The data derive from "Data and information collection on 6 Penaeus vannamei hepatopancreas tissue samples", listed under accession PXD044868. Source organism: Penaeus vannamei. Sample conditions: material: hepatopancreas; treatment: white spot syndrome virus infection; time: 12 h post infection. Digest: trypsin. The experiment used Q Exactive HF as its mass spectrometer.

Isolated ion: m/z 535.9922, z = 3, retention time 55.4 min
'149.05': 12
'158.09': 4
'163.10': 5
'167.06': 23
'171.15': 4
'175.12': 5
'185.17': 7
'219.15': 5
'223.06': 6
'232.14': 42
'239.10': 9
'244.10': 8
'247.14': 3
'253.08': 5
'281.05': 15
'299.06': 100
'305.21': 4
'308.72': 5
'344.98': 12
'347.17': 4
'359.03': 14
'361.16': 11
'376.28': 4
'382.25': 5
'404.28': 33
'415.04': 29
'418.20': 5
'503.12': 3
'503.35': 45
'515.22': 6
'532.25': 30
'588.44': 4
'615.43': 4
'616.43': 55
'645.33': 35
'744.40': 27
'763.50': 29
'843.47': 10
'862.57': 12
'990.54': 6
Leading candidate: (itraq8)-VVIFVVINADGR
Assignment confidence: 0.99
Mods: an iTRAQ 8-plex tag on the N-terminus
Calculated monoisotopic mass: 1604.9557 Da
Bond coverage: 11 of 11
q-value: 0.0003
Measured neutral mass: 1604.955 Da
Order taken from the database: none
Annotated peaks:
- 175.12: y1 +R
- 232.14: y2 +G
- 347.17: y3 +D
- 418.20: y4 +A
- 532.25: y5 +N
- 645.33: y6 +I
- 744.40: y7 +V
- 843.47: y8 +V
- 990.54: y9 +F
- 404.28: b1 +(itraq8)-V
- 503.35: b2 +V
- 616.43: b3 +I
- 763.50: b4 +F
- 862.57: b5 +V
- 158.09: y1-NH3
- 515.22: y5-NH3
- 376.28: a1
- 588.44: a3
- 219.15: int(FV-CO)
- 247.14: int(FV)
- 305.21: intact tag